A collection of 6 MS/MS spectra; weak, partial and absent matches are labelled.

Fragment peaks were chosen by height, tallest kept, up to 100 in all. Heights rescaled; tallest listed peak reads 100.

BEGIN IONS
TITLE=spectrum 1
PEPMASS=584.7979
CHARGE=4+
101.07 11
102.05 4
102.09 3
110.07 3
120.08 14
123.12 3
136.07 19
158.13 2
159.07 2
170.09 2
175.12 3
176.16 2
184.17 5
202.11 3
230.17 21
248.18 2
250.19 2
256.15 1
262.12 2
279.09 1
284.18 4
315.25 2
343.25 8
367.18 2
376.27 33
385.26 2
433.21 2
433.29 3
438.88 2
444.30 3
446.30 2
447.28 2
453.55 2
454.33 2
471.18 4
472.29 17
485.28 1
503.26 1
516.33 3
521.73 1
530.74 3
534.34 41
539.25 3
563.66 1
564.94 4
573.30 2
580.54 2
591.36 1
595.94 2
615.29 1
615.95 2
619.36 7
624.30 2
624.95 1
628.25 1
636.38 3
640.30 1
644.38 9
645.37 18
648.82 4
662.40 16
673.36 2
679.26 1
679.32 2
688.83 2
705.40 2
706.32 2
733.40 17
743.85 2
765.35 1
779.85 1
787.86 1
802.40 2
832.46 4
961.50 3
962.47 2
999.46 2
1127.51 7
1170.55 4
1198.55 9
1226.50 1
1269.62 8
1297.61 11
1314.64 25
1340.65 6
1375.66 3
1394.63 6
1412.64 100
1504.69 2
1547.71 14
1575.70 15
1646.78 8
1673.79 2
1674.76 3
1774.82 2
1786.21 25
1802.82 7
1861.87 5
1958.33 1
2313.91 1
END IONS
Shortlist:
  [TMT6plex]-IEFNVEQAVDYVQSAK[TMT6plex], carrying a calcium ion in place of two protons (+37.947 Da) at an undetermined site	0.90
From protein: t-SNARE coiled-coil homology domain-containing protein (NEMVEDRAFT_v1g235418, A7SG06); Position in protein: 242-257; Taxon: Nematostella vectensis
Annotated peaks: {"376.27": "y1", "534.34": "y3", "662.40": "y4", "1504.69": "y11", "343.25": "b1", "472.29": "b2", "619.36": "b3", "733.40": "b4", "832.46": "b5", "999.46": "b6", "1127.51": "b7", "1198.55": "b8", "1297.61": "b9", "1412.64": "b10", "1575.70": "b11", "1674.76": "b12", "1802.82": "b13", "516.33": "y3-H2O", "644.38": "y4-H2O", "645.37": "y4-NH3", "743.85": "y11-H2O++", "1394.63": "b10-H2O", "315.25": "a1", "444.30": "a2", "591.36": "a3", "705.40": "a4", "1170.55": "a8", "1269.62": "a9", "1547.71": "a11", "1646.78": "a12", "1774.82": "a13", "580.54": "prec-NH3++++", "159.07": "internal-SA", "262.12": "internal-FN", "279.09": "internal-DY", "101.07": "imm. Q", "102.05": "imm. E", "120.08": "imm. F", "136.07": "imm. Y", "230.17": "whole tag"}

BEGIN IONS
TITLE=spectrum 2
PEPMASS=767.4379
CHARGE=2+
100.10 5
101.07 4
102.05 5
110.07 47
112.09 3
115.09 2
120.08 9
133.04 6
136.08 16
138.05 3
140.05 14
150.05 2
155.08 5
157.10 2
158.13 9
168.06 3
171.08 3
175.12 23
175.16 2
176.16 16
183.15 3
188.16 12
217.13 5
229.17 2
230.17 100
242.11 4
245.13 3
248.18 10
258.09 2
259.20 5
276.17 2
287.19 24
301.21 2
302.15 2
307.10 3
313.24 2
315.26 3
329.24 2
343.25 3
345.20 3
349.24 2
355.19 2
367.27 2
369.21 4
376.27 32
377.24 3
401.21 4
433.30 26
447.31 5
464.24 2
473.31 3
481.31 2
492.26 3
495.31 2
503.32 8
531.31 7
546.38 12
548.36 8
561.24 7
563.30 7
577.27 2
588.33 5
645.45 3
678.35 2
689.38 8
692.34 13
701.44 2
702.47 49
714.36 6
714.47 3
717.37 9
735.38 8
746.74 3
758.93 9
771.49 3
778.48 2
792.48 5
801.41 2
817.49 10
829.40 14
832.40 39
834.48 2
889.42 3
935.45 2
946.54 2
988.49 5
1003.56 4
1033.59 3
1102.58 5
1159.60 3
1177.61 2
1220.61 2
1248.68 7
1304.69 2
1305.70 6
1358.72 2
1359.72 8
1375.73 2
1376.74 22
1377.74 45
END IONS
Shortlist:
  [TMT6plex]-GPFGEN[Deamidated]GVLGK[TMT6plex]	0.99
Mods: a TMT 6/10/11-plex tag on the N-terminus, deamidation on N6 and a TMT 6/10/11-plex tag on K11; Elemental formula: C64[13C]8H114N14[15N]2O20; From protein: Fibrillar collagen NC1 domain-containing protein (NEMVEDRAFT_v1g240904, A7RV66); Position in protein: 819-829; Taxon: Nematostella vectensis; Order not shown by the fragments: P2-F3
Annotated peaks: {"376.27": "y1", "433.30": "y2", "546.38": "y3", "645.45": "y4", "702.47": "y5", "817.49": "y6", "946.54": "y7", "1003.56": "y8", "287.19": "b1", "531.31": "b3", "588.33": "b4", "717.37": "b5", "832.40": "b6", "889.42": "b7", "988.49": "b8", "259.20": "a1", "503.32": "a3", "689.38": "a5", "302.15": "internal-PFG", "102.05": "imm. E", "120.08": "imm. F", "230.17": "whole tag"}

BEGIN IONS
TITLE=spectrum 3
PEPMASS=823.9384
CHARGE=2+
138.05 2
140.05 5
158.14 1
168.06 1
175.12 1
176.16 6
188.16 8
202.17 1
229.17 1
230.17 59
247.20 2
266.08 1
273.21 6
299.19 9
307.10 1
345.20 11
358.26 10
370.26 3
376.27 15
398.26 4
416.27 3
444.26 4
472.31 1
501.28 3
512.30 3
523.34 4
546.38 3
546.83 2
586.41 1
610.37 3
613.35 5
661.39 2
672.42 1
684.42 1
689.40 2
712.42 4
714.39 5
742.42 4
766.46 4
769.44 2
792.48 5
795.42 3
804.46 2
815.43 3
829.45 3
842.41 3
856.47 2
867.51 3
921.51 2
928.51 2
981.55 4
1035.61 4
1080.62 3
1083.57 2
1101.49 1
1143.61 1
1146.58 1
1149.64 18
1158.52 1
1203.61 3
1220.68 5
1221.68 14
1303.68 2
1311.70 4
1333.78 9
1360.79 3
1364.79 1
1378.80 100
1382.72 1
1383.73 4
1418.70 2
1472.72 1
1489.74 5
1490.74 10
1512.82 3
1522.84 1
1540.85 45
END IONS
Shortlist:
  [TMT6plex]-DVGPEDEEGIK[TMT6plex] isolated at M+1	0.55
Annotated peaks: {"376.27": "y1", "546.38": "y3", "804.46": "y5", "345.20": "b1", "444.26": "b2", "501.28": "b3", "842.41": "b6", "358.26": "y1-H2O", "416.27": "a2", "230.17": "whole tag"}

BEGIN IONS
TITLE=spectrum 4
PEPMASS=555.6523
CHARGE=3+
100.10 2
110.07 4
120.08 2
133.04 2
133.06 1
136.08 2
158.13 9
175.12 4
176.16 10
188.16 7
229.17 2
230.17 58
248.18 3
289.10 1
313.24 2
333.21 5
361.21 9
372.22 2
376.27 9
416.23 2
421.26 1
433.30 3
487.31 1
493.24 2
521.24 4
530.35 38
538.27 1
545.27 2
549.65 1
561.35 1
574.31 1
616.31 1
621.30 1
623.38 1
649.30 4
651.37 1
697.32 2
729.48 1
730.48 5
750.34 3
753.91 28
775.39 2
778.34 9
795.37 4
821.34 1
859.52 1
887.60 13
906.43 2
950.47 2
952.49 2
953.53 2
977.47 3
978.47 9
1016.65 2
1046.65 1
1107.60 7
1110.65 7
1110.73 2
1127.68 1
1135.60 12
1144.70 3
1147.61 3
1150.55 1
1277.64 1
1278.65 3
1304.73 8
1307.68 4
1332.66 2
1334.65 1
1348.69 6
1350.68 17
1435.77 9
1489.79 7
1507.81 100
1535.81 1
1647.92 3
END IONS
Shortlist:
  [TMT6plex]-MC[Carbamidomethyl]QEK[TMT6plex]PGK[TMT6plex]	0.99
Mods: a TMT 6/10/11-plex tag on the N-terminus, carbamidomethylation on C2, a TMT 6/10/11-plex tag on K5 and a TMT 6/10/11-plex tag on K8; Elemental formula: C63[13C]12H128N15[15N]3O19S2; From protein: Uncharacterized protein (NEMVEDRAFT_v1g207973, A7S7G4); Position in protein: 249-256; Taxon: Nematostella vectensis; Peptide ends: one end was not made by the enzyme; Order not shown by the fragments: none
Annotated peaks: {"376.27": "y1", "433.30": "y2", "530.35": "y3", "887.60": "y4", "1016.65": "y5", "1144.70": "y6", "1304.73": "y7", "361.21": "b1", "521.24": "b2", "649.30": "b3", "778.34": "b4", "1135.60": "b5", "1127.68": "y6-NH3", "333.21": "a1", "493.24": "a2", "621.30": "a3", "750.34": "a4", "1107.60": "a5", "549.65": "prec-H2O+++", "775.39": "internal-C[Carbamidomethyl]QEK[TMT6plex]", "133.04": "imm. C(cam)", "230.17": "whole tag"}

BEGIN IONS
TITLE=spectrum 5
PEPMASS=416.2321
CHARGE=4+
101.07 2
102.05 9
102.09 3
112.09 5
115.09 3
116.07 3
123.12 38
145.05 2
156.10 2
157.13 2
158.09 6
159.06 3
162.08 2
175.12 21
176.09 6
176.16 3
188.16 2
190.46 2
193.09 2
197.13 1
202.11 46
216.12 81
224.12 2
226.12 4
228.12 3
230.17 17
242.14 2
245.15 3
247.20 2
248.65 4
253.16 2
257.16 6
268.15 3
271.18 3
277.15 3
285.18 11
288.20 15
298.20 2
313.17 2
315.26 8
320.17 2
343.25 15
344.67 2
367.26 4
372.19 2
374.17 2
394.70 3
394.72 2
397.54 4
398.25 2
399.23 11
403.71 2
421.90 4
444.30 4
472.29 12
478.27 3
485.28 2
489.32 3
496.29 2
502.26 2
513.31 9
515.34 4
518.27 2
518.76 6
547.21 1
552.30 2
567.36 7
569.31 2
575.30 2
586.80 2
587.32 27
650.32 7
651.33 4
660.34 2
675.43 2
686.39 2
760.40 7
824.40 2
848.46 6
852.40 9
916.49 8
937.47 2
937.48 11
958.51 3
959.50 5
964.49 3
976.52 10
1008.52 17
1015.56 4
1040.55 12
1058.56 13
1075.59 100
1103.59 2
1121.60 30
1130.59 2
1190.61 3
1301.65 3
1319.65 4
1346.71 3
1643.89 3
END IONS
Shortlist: none found

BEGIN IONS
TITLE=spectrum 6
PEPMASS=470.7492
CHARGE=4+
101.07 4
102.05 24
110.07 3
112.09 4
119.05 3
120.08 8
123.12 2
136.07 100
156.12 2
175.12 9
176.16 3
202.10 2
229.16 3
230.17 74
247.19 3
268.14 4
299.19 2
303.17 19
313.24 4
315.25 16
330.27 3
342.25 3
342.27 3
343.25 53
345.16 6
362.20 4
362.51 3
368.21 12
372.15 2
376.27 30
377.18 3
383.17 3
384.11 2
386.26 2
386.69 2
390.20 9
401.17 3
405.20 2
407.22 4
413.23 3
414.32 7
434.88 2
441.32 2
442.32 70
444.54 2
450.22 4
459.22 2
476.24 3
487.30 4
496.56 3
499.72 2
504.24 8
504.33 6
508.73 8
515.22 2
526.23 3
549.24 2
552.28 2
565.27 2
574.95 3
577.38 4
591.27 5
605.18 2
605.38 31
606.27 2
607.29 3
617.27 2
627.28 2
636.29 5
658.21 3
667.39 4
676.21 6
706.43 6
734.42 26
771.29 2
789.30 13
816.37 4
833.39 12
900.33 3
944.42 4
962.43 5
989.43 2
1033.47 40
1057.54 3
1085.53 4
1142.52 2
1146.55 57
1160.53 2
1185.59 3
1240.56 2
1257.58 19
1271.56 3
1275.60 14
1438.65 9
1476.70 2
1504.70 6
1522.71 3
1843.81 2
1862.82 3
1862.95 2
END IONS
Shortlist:
  [TMT6plex]-IVYEIAEQYQK[TMT6plex] and a calcium ion in place of two protons (+37.947 Da), position not fixed by the fragments	0.90
Annotated peaks: {"376.27": "y1", "504.33": "y2", "667.39": "y3", "962.43": "y5", "1033.47": "y6", "1146.55": "y7", "1275.60": "y8", "1438.65": "y9", "343.25": "b1", "442.32": "b2", "605.38": "b3", "734.42": "b4", "1085.53": "b7", "1504.70": "b10", "487.30": "y2-NH3", "944.42": "y5-H2O", "508.73": "y6-NH3++", "565.27": "y7-NH3++", "1257.58": "y8-H2O", "315.25": "a1", "414.32": "a2", "577.38": "a3", "706.43": "a4", "1057.54": "a7", "1476.70": "a10", "101.07": "imm. Q", "102.05": "imm. E", "136.07": "imm. Y", "230.17": "whole tag"}

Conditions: The material is from Nematostella vectensis. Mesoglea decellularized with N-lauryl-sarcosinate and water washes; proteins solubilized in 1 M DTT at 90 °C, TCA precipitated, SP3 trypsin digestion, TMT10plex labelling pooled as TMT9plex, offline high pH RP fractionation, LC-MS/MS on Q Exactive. Digestion: trypsin. Spectrometer: Q Exactive.